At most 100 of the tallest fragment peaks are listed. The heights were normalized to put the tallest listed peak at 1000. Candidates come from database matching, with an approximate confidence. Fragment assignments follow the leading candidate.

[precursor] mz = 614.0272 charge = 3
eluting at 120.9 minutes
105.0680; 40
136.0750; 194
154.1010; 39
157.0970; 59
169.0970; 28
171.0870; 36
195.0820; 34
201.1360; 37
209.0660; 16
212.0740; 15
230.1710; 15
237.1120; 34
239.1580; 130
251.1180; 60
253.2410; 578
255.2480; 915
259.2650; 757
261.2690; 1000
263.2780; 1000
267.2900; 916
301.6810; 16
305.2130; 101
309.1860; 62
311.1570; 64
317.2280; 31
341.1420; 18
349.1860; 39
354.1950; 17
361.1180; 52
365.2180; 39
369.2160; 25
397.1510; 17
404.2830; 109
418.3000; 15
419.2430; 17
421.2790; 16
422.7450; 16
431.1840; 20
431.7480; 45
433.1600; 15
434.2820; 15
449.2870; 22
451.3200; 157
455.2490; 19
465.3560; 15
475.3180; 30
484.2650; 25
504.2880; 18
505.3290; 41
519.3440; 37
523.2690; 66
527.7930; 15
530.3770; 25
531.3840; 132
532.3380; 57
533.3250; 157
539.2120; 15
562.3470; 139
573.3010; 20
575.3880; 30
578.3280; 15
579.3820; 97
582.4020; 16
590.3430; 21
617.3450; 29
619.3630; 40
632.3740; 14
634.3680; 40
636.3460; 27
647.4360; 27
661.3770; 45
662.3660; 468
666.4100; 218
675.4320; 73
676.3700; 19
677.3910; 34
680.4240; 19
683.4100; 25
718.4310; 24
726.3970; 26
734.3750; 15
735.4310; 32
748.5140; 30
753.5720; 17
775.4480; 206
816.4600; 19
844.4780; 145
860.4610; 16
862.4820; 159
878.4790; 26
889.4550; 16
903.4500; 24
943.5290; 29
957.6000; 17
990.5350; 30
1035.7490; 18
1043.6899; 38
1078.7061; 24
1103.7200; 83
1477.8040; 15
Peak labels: 451.3200 y1 | 579.3820 y2 | 666.4100 y3 | 404.2830 b1 | 533.3250 b2 | 662.3660 b3 | 775.4480 b4 | 862.4820 b5 | 990.5350 b6 | 562.3470 y2-NH3 | 844.4780 b5-H2O | 505.3290 a2 | 634.3680 a3 | 305.2130 intact tag
Candidate: (+304.21)-VEELSQALSQK(+304.21) 0.99
Modified residues: a TMTpro tag on the N-terminus and a TMTpro tag on K11
Elemental formula: C68[13C]14H140N16[15N]4O26
Monoisotopic mass: 1839.0599 Da
Precursor mass error: -0.1 ppm
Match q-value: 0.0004
Order not shown by the fragments: A7-L8

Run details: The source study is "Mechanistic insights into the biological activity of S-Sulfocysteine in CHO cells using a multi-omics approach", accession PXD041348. The sample was prepared from Cricetulus griseus. The sample: run type: fraction series; strain: CHO-K1 GS; material: cells; extract: tryptic peptides, high pH reversed-phase fraction; fraction: fraction 3. Proteins were subjected to digestion with trypsin. Source instrument: timsTOF Pro.